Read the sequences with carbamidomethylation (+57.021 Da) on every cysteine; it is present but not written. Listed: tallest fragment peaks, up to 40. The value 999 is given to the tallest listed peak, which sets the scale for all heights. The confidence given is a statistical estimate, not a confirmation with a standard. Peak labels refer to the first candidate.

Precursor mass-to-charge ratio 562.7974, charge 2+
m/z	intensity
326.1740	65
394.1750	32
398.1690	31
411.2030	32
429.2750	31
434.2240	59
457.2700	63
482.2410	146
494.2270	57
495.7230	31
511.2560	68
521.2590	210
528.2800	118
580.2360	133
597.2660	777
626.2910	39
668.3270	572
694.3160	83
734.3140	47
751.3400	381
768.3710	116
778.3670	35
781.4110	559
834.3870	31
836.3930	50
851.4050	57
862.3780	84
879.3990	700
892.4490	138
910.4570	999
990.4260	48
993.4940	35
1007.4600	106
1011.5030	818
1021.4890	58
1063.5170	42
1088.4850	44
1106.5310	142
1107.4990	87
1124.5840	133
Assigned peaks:
- b3-H2O, 326.1740
- a4, 429.2750
- y4, 434.2240
- b4, 457.2700
- y5, 521.2590
- y6, 668.3270
- y7, 781.4110
- y8-H2O, 892.4490
- y8, 910.4570
- y9-H2O, 993.4940
- y9, 1011.5030
- p, 1124.5840
Leading candidate: ITEIFSAESK 0.99
Mods: none
Chemical formula: C50H81N11O18
Mass error: +3.7 ppm
Share of listed intensity explained: 51%
Neutral mass: 1123.580 Da
Residues the ladder does not order: A7-K10

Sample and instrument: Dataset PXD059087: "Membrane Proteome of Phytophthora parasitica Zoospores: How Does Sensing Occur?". Source species: Phytophthora nicotianae. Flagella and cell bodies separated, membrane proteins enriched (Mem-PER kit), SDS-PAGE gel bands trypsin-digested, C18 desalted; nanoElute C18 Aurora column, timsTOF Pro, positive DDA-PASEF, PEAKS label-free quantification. Conditions of this sample: material: zoospore flagella membrane fraction; time: zoospore stage; medium: V8 liquid medium, then 2% water agar for 7 days, zoospores released in water; extract: membrane-enriched (Mem-PER), SDS-PAGE gel band in-gel tryptic digest. The enzyme used for digestion was trypsin. Mass spectrometer used: timsTOF Pro.